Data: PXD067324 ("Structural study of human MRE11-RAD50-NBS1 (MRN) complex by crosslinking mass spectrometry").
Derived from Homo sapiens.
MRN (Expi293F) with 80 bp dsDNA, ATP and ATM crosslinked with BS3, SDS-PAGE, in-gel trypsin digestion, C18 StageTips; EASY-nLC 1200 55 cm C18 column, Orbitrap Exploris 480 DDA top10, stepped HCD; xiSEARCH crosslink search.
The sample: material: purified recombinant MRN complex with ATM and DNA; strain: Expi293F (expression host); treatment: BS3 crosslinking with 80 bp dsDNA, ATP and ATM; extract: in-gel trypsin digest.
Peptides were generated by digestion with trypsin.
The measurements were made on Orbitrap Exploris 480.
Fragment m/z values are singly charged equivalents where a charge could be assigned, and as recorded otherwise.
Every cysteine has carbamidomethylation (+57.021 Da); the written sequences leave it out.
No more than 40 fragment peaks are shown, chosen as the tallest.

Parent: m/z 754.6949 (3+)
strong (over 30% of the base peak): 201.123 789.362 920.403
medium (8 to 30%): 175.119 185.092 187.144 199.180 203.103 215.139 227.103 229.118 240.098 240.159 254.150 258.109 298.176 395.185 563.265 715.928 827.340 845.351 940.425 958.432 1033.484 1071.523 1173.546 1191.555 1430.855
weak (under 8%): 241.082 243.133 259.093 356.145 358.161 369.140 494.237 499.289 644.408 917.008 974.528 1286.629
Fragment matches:
563.265: y5
789.362: y7 +PE
395.185: y7^2+
920.403: y8 +M
1033.484: y9 +I
1191.555: y11 +GT
229.118: b2 +DI
358.161: b3 +E
845.351: b7
958.432: b8 +L
1071.523: b9 +L
1173.546: y11-18
1286.629: y12-18
827.340: b7-18
940.425: b8-18
201.123: a2
187.144: int TL-28
215.139: int TL
227.103: int PE
240.098: int EQ-18
241.082: int EE-18
243.133: int IE
258.109: int EQ
259.093: int EE
356.145: int PEE
Suggested sequence: DIEEQETLLGTIMPEEESAK
How sure: very likely, 90%
Mods: none | Calculated monoisotopic mass: 2261.0621 Da | Precursor mass error: +0.4 ppm | Explained intensity: 76% | From protein: DNA repair protein RAD50 (RAD50, Q92878) | Termini: one end was not made by the enzyme